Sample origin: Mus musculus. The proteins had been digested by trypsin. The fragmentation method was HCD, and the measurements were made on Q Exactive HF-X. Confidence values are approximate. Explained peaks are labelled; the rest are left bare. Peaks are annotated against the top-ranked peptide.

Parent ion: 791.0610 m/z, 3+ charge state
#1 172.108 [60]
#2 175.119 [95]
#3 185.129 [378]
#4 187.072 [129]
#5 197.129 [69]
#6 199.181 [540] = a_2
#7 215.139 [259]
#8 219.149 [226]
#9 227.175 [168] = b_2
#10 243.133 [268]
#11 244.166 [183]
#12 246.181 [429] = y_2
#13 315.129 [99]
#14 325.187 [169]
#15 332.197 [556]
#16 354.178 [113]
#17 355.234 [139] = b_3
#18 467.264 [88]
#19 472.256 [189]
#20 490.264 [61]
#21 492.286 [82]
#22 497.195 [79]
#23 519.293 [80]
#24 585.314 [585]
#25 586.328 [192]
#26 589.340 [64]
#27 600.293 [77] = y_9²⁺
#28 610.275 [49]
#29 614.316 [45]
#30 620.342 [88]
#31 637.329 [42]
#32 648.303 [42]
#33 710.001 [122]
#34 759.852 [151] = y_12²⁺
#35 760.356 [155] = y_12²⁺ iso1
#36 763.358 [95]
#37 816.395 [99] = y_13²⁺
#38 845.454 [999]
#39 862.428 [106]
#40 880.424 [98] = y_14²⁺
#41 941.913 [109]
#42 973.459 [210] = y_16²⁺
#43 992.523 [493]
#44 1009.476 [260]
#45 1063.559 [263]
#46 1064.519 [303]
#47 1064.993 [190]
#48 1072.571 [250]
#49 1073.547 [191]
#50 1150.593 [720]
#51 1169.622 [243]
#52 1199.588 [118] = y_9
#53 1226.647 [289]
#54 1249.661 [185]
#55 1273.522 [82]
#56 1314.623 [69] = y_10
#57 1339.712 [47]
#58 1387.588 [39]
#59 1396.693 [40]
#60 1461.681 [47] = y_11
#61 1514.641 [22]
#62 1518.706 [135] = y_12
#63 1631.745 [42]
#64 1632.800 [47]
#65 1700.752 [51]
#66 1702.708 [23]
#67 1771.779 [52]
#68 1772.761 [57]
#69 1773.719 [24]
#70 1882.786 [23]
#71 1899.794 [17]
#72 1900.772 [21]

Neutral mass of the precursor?
First m/z − 1.00728, then × 3: 2370.161 Da.

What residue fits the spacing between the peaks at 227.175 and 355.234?
Spacing 128.059 -> glutamine (Q), residue mass 128.059.

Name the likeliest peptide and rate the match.
LIQAGEQLGFDYGERFWDVK (confidence 0.99)
Probably co-isolated: ALFVSAFPQQLTMK/2 at m/z 790.93, with b_2 (185.13); b_3 (332.20); y_4 (492.29); y_5 (620.34); y_7 (845.45); y_8 (992.52); y_9 (1063.56); y_10 (1150.59); y_11 (1249.66)